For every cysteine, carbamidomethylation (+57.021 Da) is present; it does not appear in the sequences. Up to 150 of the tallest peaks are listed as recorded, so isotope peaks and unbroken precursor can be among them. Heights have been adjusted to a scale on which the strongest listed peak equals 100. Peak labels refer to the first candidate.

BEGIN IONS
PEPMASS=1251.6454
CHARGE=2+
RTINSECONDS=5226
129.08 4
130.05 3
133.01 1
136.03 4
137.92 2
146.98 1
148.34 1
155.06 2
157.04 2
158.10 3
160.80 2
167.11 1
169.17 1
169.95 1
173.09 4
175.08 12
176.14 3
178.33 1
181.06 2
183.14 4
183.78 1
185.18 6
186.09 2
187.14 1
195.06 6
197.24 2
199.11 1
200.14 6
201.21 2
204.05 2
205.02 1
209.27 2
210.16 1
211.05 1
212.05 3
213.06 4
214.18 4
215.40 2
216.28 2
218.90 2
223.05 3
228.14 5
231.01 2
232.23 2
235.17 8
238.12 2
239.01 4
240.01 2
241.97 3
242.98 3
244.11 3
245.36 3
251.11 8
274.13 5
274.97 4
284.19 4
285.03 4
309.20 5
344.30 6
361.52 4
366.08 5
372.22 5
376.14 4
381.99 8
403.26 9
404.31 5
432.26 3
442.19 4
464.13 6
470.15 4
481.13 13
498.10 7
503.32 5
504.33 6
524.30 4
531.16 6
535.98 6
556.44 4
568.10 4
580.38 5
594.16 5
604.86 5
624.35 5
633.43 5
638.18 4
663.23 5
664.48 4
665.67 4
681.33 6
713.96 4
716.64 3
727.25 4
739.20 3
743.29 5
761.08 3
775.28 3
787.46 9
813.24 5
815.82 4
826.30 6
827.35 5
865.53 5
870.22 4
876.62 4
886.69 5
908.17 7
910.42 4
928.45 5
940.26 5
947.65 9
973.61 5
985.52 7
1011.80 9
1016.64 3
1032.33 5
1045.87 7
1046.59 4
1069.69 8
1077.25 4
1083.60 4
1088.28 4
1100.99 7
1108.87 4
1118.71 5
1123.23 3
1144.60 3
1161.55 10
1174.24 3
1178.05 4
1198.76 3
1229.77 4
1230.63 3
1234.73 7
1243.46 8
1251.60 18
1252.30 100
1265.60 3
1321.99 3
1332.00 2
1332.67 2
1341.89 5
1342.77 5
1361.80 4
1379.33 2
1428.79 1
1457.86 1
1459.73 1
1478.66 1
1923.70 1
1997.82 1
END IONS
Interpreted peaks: y1 (175.08), y2 (274.13), y3 (403.26), y7 (787.46), y8 (886.69), y9 (985.52), y12 (1341.89), y18^2+ (1011.80), b2 (251.11), b3 (366.08), b4 (481.13), b5 (580.38), b6 (681.33), b8 (947.65), b9 (1046.59), b10 (1161.55), y1-H2O (157.04), y1-NH3 (158.10), y10-NH3 (1083.60), b6-H2O (663.23), a2 (223.05), y12 13C (1342.77)
What it could be:
1. HLDDVTHEVDIKDVVGVIDEVR 0.99
Mods: none; Mass error: +0.0 ppm; Explained intensity: 20%; Cleavages seen: 14 of 21; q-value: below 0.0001; Species: Mycolicibacterium smegmatis; Precursor neutral mass: 2501.276 Da

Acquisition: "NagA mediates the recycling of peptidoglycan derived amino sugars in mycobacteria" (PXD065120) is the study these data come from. Sample origin: Mycolicibacterium smegmatis. The sample: material: whole cells; medium: Middlebrook 7H9; time: mid-exponential phase (OD600 0.8); genotype: nagA deletion mutant. Enzyme used for proteolysis: trypsin. MS/MS acquired on Orbitrap Fusion. The fragment scans are low resolution (about ±0.5 m/z).